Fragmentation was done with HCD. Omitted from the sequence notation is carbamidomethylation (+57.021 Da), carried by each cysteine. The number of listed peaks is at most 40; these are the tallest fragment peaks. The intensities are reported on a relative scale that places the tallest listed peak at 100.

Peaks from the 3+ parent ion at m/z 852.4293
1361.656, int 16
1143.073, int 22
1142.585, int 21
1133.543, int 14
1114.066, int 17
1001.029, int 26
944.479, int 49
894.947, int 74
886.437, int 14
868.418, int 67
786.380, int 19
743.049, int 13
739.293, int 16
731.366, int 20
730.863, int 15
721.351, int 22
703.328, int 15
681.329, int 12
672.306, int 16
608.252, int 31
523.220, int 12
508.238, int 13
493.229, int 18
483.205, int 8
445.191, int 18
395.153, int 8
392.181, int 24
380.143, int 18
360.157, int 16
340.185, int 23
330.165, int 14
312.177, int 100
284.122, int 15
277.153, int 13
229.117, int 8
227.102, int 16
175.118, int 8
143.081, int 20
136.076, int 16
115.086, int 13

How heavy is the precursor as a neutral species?
2554.266 Da, found by subtracting 1.00728 from the m/z and multiplying the difference by 3.

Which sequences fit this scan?
AAEGPELVSLQVLDQHPVGTSDHR (prob. 99%)

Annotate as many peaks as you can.
115.086	a2
143.081	b2
175.118	y1
227.102	PE internal
229.117	LD internal
284.122	EGP internal
312.177	y2
340.185	PEL internal
672.306	y6
681.329	y12^2
730.863	y13^2
731.366	y13^2+i
786.380	y14-17^2
868.418	y8
886.437	y16-17^2
894.947	y16^2
944.479	y17^2
1001.029	y18^2
1114.066	y20^2
1133.543	y10
1142.585	y21^2
1361.656	y12

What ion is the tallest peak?
m/z 312.177 is identified as y2, representing the last 2 residues (HR), charge 1+.

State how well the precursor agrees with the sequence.
We calculate m/z 852.4331, so the error is -4.5 ppm.